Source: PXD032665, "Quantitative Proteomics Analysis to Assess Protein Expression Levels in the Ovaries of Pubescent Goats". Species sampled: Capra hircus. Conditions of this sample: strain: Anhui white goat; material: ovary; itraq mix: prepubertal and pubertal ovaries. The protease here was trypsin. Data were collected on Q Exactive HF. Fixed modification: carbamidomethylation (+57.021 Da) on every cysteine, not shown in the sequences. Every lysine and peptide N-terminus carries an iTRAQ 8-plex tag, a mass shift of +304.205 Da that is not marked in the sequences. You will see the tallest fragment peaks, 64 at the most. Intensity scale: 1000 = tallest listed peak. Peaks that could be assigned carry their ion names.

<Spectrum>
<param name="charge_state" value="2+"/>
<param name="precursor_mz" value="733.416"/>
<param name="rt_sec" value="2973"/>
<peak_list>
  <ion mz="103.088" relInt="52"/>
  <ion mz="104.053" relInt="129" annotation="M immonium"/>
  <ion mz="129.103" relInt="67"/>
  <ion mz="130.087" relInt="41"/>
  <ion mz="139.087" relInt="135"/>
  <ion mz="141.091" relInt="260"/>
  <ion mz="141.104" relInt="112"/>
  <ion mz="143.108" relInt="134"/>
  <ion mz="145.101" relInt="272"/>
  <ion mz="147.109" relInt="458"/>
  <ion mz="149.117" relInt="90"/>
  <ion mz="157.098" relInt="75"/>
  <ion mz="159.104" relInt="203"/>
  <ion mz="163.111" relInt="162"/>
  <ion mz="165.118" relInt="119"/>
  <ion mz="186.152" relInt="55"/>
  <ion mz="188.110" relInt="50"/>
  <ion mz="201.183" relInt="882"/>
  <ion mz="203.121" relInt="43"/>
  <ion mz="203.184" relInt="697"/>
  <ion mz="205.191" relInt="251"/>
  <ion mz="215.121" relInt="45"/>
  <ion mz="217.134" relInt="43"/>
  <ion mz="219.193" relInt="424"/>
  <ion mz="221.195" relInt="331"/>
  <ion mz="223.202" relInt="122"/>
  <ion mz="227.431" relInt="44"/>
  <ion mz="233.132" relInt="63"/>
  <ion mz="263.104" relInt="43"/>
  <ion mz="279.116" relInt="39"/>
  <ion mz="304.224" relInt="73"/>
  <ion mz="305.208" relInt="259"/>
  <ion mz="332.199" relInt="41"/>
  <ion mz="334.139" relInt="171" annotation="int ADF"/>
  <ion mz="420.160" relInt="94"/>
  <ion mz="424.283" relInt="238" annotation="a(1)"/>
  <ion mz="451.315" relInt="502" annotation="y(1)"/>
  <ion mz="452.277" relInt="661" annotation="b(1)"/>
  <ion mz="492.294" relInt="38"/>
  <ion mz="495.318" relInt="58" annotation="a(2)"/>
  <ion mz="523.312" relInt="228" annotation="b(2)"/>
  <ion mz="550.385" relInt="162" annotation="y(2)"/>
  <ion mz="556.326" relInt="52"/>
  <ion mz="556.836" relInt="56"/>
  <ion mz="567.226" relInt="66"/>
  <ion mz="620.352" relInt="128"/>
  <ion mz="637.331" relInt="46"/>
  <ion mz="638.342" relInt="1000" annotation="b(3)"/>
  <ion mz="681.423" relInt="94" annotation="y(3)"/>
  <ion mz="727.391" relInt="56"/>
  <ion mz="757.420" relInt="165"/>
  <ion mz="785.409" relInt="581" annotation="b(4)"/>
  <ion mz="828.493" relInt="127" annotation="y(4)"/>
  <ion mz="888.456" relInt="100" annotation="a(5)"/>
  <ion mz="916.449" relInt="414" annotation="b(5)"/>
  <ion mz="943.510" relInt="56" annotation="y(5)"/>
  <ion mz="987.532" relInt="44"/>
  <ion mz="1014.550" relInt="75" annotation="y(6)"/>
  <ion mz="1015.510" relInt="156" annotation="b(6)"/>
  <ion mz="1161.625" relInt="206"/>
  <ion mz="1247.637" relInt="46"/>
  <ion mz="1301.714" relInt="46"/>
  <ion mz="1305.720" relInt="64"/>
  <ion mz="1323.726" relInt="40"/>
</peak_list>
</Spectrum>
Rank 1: FADFMVK (confident, 99%)
PTMs: only the fixed ones
Formula: C55[13C]14H108N14[15N]2O16S
Calculated mass: 1464.8260 Da
Explained intensity: 41%
Bond coverage: 6 of 6
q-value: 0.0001
Order not fixed by the main ion series: none